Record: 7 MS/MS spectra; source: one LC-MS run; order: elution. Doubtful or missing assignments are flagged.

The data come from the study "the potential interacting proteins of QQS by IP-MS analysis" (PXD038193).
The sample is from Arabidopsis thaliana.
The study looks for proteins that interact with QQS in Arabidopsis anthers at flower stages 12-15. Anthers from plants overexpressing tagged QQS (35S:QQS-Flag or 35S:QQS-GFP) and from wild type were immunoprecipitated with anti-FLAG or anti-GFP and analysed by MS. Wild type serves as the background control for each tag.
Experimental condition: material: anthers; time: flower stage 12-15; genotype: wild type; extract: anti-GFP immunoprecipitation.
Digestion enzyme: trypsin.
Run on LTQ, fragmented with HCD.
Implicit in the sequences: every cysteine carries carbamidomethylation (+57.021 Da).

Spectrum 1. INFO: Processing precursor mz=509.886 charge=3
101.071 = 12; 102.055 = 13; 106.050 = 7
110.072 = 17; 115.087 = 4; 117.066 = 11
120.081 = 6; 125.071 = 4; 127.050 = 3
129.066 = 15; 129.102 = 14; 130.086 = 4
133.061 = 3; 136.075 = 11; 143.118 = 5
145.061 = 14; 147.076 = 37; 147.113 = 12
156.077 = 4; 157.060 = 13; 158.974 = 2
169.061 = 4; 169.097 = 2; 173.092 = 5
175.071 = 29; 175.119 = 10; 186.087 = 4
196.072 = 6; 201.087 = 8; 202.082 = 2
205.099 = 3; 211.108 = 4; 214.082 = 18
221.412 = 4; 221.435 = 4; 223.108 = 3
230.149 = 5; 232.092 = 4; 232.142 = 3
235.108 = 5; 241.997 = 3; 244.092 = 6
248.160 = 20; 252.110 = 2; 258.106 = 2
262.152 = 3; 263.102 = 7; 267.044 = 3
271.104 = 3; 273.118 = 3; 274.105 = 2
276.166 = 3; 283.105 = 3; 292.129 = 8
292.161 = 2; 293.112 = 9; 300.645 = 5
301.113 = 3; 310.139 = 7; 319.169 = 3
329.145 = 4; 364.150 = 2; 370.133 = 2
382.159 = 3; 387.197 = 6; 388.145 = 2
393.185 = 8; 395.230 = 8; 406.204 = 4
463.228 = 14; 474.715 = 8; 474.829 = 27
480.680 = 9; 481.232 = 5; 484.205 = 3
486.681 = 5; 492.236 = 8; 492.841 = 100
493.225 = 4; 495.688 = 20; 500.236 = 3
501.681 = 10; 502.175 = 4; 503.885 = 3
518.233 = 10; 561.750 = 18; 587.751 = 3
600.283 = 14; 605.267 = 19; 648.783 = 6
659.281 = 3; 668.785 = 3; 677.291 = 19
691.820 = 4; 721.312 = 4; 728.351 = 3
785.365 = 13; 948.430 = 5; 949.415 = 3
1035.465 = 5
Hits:
  SSGSSSSYGQHGSGSR [99%]
Annotation: y1 175.119; y2 262.152; y3 319.169; y4 406.204; y5 463.228; y6 600.283; y6^2 300.645; y7 728.351; y8 785.365; y8^2 393.185; y9 948.430; y9^2 474.715; y10 1035.465; y10^2 518.233; y11^2 561.750; y12^2 605.267; y13^2 648.783; y14^2 677.291; b2 175.071; b3 232.092; y5-H2O^2 223.108; y6-NH3^2 292.129; y14-NH3^2 668.785; b2-H2O 157.060; b3-H2O 214.082; b4-H2O 301.113; b5-H2O 388.145; a2 147.076; precursor-H2O^3 503.885; int(GSG) 202.082; immonium Q 101.071; immonium H 110.072; immonium Y 136.075

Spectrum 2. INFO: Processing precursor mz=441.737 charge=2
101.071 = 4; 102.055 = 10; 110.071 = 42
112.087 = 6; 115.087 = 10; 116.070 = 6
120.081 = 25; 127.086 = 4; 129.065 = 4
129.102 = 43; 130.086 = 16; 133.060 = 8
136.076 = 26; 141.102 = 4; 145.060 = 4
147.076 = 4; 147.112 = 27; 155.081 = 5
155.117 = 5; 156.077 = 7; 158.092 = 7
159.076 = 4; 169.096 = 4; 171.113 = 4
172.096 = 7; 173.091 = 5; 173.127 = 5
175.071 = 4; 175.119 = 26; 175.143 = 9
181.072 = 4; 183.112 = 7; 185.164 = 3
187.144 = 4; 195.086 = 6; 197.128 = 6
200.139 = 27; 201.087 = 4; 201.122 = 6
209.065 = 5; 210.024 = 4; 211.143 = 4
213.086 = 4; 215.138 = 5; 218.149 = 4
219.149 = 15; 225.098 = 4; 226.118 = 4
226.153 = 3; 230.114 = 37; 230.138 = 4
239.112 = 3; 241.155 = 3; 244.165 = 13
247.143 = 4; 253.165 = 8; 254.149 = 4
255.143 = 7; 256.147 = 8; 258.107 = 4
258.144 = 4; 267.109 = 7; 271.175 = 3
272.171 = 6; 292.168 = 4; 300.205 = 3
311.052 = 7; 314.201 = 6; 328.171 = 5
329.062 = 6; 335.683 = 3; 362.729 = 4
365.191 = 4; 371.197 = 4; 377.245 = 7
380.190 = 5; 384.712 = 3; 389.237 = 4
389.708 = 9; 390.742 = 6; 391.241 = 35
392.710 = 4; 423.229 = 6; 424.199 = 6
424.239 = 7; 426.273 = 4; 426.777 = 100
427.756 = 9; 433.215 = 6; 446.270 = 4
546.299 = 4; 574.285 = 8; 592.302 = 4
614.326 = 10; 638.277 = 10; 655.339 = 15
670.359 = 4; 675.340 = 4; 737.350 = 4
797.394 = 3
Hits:
  AGVHELEK [30%]
  AGVHEIEK [30%]
  other [40%]
Leucine and isoleucine cannot be told apart here.
Annotation, taking the likeliest candidate: y1 147.112; y3 389.237; y5 655.339; y5^2 328.171; b2 129.065; b4 365.191; y1-H2O 129.102; y1-NH3 130.086; y2-H2O 258.144; a2 101.071; a3 200.139; immonium E 102.055; immonium H 110.071

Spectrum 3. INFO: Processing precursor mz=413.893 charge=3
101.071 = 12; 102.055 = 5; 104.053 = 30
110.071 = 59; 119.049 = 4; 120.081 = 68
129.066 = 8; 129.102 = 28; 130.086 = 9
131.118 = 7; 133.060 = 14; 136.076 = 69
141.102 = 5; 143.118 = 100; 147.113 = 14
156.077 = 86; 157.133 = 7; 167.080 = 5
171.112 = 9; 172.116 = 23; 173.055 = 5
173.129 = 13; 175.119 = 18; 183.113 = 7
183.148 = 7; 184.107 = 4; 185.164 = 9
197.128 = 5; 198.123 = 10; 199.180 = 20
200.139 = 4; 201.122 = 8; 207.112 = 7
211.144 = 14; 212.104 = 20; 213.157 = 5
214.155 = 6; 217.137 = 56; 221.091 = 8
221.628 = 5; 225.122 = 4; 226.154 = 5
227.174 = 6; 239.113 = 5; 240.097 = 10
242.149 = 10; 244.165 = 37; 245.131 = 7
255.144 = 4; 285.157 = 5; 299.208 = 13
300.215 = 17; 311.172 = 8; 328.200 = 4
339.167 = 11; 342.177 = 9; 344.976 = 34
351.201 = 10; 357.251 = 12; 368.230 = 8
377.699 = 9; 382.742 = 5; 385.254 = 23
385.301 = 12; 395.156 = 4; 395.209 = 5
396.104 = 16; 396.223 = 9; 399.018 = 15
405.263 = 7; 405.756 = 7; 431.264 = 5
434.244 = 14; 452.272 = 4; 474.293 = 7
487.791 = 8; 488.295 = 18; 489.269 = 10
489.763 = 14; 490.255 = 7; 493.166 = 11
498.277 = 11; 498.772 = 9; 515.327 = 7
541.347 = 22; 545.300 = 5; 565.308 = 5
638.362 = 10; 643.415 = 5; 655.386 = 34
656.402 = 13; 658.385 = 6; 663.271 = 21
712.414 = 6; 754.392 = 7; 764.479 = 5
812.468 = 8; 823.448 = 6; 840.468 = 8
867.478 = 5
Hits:
  CLVIANLGHSR [45%]
  other [55%]
Annotation: y1 175.119; y5^2 285.157; y6^2 342.177; y7 754.392; y7^2 377.699; y8 867.478; y8^2 434.244; b9^2 489.763; b8-H2O 823.448; immonium H 110.071

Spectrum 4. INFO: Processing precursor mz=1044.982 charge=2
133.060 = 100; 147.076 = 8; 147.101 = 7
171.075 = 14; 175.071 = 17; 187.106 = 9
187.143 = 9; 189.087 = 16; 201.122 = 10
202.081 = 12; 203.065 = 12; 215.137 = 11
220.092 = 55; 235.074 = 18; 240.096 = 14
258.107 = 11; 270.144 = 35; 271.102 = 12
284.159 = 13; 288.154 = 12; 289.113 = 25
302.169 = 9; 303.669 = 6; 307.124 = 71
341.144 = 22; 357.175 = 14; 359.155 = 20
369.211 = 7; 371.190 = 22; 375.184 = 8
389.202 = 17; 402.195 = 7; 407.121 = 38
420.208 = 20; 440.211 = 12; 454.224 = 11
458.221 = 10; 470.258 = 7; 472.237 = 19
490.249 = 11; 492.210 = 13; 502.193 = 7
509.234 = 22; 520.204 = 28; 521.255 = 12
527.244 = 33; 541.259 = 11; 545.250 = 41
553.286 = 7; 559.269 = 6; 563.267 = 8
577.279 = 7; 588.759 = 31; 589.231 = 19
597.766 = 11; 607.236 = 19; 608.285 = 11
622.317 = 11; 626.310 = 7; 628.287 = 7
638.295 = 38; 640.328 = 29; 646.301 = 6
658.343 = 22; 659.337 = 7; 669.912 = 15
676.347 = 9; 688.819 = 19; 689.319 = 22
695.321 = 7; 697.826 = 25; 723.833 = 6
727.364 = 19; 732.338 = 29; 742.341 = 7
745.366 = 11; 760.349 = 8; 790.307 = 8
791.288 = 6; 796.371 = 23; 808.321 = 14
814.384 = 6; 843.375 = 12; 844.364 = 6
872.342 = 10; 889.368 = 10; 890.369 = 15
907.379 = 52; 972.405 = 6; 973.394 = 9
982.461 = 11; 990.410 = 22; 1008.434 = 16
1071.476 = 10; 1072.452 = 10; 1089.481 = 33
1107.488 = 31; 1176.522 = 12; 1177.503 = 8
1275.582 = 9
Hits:
  M(+15.99)SGDLSSNVTVSVTSSTISSN [99%]
Annotation: y1 133.060; y2 220.092; y3 307.124; y4 420.208; y5 521.255; y6 608.285; y7 695.321; y8 796.371; y10 982.461; b2 235.074; b4 407.121; b5 520.204; b6 607.236; b8 808.321; b9 907.379; b10 1008.434; b11 1107.488; y2-H2O 202.081; y2-NH3 203.065; y3-H2O 289.113; y4-H2O 402.195; b2-CH4SO 171.075; b5-H2O 502.193; b6-H2O 589.231; b8-H2O 790.307; b8-NH3 791.288; b9-H2O 889.368; b10-H2O 990.410; b11-H2O 1089.481; b12-H2O 1176.522; b12-NH3 1177.503; b13-H2O 1275.582; a5 492.210; int(SS-CO) 147.076; int(SS) 175.071; int(VS) 187.106; int(TI-CO) 187.143; int(TS) 189.087; int(LS) 201.122; int(TI) 215.137; int(LSS-H2O) 270.144; int(STI-H2O) 284.159; int(LSS) 288.154; int(STI) 302.169; int(SVTS) 375.184; int(SSTI) 389.202

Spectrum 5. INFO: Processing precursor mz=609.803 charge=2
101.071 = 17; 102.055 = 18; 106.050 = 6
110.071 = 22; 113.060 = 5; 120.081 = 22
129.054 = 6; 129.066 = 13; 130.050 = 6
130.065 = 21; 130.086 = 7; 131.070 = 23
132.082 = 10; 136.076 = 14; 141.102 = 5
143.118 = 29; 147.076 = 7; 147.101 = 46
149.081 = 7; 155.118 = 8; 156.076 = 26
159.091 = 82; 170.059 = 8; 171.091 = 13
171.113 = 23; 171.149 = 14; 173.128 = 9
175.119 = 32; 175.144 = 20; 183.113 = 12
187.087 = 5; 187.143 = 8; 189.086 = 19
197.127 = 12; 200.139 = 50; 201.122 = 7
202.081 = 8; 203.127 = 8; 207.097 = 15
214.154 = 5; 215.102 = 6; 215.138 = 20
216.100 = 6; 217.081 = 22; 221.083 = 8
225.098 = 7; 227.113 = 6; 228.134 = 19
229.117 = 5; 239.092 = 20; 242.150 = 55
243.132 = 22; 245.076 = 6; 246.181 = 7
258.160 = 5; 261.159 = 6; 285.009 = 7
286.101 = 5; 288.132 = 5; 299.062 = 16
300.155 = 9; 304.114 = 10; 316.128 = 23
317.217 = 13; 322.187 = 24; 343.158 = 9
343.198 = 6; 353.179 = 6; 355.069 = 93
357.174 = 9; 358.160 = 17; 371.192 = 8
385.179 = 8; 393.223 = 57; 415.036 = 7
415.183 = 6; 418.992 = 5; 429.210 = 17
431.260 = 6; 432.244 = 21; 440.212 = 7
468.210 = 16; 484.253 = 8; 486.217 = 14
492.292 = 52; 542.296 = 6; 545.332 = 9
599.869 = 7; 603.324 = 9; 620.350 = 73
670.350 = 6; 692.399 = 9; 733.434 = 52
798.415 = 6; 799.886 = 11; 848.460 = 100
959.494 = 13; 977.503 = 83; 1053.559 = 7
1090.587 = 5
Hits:
  WELLQQVDTS [90%]
Annotation: y1 106.050; y2 207.097; b2 316.128; b3 429.210; b4 542.296; b5 670.350; b6 798.415; y2-H2O 189.086; y3-H2O 304.114; a2 288.132; immonium Q 101.071; immonium E 102.055; immonium W 159.091

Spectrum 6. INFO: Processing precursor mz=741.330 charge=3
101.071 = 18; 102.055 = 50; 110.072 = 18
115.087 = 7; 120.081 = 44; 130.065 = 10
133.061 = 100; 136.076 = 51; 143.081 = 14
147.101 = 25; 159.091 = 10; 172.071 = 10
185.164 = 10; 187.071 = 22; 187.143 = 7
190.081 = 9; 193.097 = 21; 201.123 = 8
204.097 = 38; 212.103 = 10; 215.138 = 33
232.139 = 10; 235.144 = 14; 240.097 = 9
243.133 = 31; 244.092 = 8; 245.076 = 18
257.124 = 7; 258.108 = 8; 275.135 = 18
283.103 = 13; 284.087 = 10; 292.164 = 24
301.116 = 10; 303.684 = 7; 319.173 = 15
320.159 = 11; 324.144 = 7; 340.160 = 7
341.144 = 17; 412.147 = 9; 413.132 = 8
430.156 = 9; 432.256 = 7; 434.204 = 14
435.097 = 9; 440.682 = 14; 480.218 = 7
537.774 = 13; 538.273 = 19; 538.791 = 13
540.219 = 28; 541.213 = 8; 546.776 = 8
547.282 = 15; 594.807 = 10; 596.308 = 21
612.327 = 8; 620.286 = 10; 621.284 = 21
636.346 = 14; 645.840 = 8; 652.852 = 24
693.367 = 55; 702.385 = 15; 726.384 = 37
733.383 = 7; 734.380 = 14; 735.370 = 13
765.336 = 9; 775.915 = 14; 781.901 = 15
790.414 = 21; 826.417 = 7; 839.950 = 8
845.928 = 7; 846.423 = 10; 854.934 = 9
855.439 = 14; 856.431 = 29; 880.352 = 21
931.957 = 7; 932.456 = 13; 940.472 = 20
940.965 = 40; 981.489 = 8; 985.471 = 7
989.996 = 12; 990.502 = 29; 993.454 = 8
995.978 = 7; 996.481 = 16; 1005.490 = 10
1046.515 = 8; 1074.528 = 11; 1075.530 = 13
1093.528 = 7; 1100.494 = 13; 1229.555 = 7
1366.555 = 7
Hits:
  HWDTPQDLEDEYGGFLSGR [99%]
Annotation: y2 232.139; y3 319.173; y4 432.256; y6 636.346; y7 693.367; y8 856.431; y9 985.471; y10 1100.494; y11 1229.555; b2 324.144; b4 540.219; b6 765.336; b7 880.352; b7^2 440.682; b11 1366.555; int(PQD) 341.144; immonium Q 101.071; immonium E 102.055; immonium H 110.072; immonium F 120.081; immonium Y 136.076; immonium W 159.091

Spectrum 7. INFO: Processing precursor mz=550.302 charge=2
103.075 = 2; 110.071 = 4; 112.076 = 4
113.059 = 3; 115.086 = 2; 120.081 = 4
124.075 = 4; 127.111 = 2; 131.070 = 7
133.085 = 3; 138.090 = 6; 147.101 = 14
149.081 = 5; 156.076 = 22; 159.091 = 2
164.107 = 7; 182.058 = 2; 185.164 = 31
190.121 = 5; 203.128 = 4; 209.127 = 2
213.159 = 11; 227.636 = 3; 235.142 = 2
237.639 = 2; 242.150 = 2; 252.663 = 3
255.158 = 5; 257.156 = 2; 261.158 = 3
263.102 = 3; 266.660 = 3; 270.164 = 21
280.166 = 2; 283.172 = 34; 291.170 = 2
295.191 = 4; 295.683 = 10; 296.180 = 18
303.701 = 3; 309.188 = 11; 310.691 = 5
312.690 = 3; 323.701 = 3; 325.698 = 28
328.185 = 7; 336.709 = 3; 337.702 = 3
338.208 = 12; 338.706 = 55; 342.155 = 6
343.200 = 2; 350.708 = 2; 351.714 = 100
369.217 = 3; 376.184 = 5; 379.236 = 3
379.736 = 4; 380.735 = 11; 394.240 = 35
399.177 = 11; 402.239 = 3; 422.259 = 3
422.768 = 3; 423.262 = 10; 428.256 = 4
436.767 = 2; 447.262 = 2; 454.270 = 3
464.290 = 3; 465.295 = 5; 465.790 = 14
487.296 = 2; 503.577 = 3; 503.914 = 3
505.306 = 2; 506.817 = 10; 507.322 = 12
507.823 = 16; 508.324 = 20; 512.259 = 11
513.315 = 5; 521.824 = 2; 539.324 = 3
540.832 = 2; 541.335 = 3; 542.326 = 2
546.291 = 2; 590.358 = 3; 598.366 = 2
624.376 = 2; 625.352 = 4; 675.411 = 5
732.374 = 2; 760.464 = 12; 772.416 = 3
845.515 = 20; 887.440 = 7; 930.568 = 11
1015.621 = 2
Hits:
  VLDFILGWH [95%]
Annotation: y1 156.076; y2 342.155; y3 399.177; y4 512.259; y6 772.416; y7 887.440; b2 213.159; b3 328.185; a2 185.164; immonium H 110.071; immonium F 120.081; immonium W 159.091